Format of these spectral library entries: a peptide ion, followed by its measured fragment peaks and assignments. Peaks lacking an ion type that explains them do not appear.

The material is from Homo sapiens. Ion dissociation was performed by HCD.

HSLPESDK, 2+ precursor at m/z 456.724
110.072 [1.000] H immonium
447.719 [0.886] precursor-H2O^2
575.268 [0.706] y(5)
775.381 [0.602] y(7)
225.098 [0.516] b(2)
349.172 [0.354] y(3)
688.351 [0.344] y(6)
147.113 [0.314] y(1)
338.182 [0.248] b(3)
129.102 [0.241] y(1)-H2O
130.086 [0.199] y(1)-NH3
429.160 [0.162] int PESD
262.140 [0.162] y(2)
766.337 [0.128] b(7)
320.172 [0.124] b(3)-H2O
557.259 [0.113] y(5)-H2O
748.323 [0.105] b(7)-H2O
564.279 [0.104] b(5)
227.102 [0.097] int PE
207.087 [0.077] b(2)-H2O
197.103 [0.043] a(2)
478.214 [0.033] y(4)
460.202 [0.031] y(4)-H2O
314.134 [0.031] int PES
633.295 [0.025] b(6)-H2O
651.307 [0.024] b(6)
757.375 [0.022] y(7)-H2O
218.124 [0.017] b(4)^2
Assignment confidence: 99%